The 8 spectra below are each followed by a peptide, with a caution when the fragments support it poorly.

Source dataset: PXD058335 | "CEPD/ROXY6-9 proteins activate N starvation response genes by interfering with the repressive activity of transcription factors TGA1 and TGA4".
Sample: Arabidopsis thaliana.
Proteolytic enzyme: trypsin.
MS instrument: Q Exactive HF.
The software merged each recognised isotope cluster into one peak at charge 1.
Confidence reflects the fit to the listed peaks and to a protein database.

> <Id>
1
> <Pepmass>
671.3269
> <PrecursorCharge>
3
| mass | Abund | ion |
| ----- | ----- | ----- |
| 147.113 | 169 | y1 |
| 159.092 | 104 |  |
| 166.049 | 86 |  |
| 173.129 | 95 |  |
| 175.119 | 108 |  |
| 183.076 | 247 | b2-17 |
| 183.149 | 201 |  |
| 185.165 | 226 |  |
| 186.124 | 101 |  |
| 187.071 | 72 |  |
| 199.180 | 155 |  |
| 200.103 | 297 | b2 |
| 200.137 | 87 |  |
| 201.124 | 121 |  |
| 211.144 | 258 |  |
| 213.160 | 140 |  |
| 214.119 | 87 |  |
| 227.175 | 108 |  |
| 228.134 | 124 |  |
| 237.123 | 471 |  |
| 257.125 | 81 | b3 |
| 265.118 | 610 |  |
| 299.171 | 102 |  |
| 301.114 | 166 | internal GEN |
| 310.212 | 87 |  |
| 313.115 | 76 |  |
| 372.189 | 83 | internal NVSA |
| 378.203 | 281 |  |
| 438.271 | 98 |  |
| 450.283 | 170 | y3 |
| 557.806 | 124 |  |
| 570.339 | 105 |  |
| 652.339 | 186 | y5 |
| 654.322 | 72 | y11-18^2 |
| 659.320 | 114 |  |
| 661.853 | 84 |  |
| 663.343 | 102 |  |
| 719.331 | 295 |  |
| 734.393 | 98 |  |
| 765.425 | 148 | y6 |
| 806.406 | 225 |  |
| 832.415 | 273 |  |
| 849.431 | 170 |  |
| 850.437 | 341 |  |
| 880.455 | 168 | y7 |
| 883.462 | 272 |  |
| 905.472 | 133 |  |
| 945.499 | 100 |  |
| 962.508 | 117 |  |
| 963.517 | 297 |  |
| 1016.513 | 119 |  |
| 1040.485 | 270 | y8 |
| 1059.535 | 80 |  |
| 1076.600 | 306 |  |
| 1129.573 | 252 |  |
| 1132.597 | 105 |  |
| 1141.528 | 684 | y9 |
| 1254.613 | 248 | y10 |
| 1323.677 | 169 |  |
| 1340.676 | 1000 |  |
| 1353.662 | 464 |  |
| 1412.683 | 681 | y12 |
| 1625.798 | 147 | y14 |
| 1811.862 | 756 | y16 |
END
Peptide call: AQGENVSAITC[Carbamidomethyl]DLSDFRK at M+1
Estimated probability: 98%
Alternatives: none
Backbone bonds with an ion: 12 of 17 | Residues whose order the peaks leave open: A1-Q2, N5-V6, S7-A8, S14-D15, F16-R17

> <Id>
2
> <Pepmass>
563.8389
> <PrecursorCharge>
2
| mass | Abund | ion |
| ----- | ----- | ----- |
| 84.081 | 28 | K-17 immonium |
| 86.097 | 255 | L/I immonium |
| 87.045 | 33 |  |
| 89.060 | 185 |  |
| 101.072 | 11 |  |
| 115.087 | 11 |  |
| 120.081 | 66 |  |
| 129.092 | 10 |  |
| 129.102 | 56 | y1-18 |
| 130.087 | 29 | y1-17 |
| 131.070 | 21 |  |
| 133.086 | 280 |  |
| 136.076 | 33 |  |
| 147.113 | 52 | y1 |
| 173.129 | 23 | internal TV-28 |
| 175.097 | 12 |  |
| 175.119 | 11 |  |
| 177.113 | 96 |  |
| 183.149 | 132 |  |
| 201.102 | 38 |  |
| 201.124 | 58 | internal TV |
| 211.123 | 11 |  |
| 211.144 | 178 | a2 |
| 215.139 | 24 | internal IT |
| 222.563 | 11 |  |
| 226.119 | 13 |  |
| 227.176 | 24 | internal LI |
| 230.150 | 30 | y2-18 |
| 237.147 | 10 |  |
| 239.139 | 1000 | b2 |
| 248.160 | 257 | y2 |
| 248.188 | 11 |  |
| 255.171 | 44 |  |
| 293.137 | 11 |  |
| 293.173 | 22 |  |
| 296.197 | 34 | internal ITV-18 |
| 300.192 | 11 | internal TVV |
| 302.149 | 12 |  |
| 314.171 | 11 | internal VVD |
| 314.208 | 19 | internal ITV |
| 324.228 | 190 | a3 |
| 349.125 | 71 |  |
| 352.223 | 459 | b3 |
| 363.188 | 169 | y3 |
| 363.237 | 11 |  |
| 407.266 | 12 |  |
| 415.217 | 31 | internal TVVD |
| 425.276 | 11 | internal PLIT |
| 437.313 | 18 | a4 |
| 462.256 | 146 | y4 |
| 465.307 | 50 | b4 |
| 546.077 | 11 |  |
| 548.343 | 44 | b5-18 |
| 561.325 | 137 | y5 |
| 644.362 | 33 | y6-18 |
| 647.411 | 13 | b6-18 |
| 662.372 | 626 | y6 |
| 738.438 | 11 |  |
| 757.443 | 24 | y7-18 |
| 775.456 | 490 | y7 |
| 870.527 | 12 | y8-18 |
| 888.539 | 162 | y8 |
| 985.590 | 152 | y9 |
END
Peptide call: [Formyl]-LPLITVVDTK
Estimated probability: 90%
Alternatives: none
Backbone bonds with an ion: 9 of 9 | Residues whose order the peaks leave open: none

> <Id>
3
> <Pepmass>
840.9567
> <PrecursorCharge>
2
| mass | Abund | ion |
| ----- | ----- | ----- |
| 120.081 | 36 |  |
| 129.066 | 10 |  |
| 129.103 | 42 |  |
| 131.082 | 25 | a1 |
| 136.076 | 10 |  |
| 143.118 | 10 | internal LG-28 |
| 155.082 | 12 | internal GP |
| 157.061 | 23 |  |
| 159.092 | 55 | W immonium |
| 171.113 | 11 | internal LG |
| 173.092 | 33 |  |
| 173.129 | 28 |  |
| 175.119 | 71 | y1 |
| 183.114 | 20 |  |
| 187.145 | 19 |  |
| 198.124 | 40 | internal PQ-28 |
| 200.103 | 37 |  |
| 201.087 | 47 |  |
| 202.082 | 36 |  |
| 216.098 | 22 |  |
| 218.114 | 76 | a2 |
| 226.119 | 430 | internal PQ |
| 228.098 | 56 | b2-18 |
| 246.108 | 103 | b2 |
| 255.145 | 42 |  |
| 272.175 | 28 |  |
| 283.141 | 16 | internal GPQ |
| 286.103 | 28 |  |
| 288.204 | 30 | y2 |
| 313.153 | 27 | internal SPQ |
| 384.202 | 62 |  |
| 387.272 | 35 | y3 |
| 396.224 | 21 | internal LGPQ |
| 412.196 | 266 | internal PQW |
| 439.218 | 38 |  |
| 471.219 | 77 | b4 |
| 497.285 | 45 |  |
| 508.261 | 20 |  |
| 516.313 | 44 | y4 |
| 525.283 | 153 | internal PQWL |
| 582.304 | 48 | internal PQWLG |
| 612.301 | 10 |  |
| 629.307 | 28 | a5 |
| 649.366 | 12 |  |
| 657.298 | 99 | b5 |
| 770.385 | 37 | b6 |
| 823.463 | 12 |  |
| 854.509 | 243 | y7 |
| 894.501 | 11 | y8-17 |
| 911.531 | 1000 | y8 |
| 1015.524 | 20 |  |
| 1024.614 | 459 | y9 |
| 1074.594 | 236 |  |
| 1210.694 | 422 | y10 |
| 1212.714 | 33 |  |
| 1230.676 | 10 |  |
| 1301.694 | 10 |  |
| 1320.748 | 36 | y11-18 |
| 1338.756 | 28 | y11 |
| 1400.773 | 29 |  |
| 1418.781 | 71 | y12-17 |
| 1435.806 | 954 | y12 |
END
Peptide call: [Carbamidomethyl]-TSPQWLGPQIEVIR
Estimated probability: 70%
Alternatives: something else (confidence 30%)

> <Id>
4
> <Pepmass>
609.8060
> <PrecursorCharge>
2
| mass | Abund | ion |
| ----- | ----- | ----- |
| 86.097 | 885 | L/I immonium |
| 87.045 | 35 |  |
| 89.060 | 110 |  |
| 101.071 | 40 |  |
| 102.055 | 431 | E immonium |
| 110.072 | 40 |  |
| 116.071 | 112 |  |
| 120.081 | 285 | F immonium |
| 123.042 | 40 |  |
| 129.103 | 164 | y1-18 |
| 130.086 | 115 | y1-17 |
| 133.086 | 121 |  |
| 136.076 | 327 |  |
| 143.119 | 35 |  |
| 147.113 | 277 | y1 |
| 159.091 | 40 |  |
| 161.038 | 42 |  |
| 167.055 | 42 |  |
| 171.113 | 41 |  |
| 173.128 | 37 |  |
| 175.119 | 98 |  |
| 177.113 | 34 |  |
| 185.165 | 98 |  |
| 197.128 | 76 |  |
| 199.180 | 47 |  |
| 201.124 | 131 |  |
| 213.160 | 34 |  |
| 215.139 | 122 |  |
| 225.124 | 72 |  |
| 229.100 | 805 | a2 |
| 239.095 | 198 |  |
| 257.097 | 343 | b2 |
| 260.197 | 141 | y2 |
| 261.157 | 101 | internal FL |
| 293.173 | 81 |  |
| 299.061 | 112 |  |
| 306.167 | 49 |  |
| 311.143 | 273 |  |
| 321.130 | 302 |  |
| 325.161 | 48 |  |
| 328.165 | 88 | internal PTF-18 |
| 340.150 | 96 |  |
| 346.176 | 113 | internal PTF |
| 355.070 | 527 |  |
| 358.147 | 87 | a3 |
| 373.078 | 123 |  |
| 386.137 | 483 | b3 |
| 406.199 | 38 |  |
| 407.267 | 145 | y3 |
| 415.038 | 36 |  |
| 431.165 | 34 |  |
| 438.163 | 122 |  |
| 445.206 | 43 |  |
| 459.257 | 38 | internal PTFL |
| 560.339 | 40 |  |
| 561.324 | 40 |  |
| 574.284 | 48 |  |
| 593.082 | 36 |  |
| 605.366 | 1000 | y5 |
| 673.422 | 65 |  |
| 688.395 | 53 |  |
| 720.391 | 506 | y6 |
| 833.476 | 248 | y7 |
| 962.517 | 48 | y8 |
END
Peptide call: C[Pyro-carbamidomethyl]IELDPTFLK
Estimated probability: 75%
Alternatives: something else (confidence 25%)

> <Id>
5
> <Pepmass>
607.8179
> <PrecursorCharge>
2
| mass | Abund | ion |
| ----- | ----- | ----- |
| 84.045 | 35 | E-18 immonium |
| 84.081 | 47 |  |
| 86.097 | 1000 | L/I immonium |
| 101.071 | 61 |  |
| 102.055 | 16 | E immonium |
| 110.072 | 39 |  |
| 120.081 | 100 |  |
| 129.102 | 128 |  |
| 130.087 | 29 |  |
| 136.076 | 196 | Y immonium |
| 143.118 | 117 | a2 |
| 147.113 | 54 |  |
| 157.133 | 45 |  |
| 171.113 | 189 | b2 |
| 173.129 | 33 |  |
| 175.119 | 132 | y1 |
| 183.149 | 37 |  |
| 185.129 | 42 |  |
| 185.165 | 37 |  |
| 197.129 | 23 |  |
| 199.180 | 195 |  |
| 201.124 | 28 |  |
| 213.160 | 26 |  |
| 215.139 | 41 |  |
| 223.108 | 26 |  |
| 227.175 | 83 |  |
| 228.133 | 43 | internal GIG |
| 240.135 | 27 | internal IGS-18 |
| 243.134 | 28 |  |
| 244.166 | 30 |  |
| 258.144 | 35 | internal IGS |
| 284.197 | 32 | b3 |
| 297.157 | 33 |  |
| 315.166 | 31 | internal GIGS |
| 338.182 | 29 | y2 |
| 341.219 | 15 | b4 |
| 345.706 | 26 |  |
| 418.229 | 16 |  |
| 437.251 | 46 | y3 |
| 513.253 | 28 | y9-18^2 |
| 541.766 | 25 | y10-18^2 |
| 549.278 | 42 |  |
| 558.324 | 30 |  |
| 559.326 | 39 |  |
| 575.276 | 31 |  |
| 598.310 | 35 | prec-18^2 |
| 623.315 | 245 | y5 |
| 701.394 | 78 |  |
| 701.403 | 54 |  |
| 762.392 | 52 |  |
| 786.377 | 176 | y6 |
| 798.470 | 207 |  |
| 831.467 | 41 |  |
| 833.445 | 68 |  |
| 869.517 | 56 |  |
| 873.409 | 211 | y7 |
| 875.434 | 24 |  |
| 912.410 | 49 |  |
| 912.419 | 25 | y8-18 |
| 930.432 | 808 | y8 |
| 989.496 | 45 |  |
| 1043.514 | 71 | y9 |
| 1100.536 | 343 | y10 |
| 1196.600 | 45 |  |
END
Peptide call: IGIGSYGEVYR at M+1
Estimated probability: 95%
Alternatives: none
Backbone bonds with an ion: 9 of 10 | Residues whose order the peaks leave open: G7-E8

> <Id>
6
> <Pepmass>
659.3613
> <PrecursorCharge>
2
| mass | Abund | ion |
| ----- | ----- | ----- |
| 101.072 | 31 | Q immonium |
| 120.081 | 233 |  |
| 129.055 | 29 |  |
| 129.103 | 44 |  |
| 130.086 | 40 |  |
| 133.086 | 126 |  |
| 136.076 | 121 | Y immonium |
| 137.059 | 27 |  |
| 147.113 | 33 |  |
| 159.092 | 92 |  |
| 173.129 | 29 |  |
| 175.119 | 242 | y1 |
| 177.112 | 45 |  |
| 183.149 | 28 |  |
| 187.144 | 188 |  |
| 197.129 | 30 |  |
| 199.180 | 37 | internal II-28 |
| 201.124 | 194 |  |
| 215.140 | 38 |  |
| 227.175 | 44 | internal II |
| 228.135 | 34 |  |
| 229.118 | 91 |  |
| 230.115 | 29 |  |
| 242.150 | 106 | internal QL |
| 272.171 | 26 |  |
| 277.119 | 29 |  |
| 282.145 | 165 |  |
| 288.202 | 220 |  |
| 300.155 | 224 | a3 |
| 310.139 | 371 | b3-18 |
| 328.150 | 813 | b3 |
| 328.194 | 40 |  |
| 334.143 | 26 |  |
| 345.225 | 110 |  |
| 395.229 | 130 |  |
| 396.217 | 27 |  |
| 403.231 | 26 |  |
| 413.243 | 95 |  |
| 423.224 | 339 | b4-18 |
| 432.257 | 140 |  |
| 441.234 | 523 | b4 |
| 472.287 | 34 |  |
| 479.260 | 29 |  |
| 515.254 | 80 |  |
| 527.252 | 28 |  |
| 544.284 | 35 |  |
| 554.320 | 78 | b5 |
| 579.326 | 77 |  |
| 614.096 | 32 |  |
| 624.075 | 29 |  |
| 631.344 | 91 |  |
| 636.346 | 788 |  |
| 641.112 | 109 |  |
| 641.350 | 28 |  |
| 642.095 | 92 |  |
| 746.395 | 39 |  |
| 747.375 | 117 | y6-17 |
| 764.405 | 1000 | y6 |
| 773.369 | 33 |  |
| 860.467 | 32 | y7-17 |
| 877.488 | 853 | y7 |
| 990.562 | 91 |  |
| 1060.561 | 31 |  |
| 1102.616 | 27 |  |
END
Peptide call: [Formyl]-DAIILGYQLQR
Estimated probability: 30%
Alternatives: something else (confidence 70%)

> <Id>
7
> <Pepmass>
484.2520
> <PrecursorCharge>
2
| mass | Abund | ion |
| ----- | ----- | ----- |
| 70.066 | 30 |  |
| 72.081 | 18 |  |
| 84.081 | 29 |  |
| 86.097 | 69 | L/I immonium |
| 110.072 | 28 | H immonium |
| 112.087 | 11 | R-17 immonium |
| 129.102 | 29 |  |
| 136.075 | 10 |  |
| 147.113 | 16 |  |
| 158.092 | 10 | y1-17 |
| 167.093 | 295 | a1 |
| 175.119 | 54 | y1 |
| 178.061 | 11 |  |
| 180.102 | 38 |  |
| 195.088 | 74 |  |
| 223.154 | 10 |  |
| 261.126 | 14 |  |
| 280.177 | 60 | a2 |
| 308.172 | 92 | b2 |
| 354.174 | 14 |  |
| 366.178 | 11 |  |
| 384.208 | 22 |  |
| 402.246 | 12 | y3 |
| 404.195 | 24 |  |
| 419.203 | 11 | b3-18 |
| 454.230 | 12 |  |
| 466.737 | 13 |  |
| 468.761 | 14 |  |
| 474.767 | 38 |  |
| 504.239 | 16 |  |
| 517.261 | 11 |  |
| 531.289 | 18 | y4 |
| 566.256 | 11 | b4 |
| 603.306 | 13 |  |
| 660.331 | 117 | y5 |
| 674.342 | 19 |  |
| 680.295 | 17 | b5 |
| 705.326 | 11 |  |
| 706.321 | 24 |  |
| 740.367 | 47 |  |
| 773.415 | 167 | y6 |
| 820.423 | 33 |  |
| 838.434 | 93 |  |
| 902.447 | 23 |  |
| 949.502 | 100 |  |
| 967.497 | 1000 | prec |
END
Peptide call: H[Carbamidomethyl]LEENLR
Estimated probability: 70%
Alternatives: [Carbamidomethyl]-HLEENLR (confidence 15%)
Localization is not certain.

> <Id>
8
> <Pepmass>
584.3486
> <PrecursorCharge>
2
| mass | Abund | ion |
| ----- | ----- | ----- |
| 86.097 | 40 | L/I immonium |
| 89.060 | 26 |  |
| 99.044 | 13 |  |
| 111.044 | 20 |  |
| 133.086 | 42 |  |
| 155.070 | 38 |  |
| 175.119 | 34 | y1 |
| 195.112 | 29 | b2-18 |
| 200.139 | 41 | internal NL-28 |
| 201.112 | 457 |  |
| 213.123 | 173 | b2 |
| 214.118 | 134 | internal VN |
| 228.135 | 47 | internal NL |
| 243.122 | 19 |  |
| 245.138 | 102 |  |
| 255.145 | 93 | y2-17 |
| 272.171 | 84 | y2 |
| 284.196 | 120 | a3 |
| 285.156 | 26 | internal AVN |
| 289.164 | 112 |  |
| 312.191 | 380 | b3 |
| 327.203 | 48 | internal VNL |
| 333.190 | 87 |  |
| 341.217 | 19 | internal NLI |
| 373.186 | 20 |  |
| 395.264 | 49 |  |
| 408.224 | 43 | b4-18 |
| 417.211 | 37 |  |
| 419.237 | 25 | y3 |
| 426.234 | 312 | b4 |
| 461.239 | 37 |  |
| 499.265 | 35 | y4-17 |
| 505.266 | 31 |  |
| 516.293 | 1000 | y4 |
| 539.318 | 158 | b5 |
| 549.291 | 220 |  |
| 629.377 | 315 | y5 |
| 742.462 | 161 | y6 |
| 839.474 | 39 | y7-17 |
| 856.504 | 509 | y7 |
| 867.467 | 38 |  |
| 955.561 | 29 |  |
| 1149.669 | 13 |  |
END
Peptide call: [Formyl]-LAVNLIPFPR
Estimated probability: 90%
Alternatives: none
Backbone bonds with an ion: 8 of 9 | Residues whose order the peaks leave open: L1-A2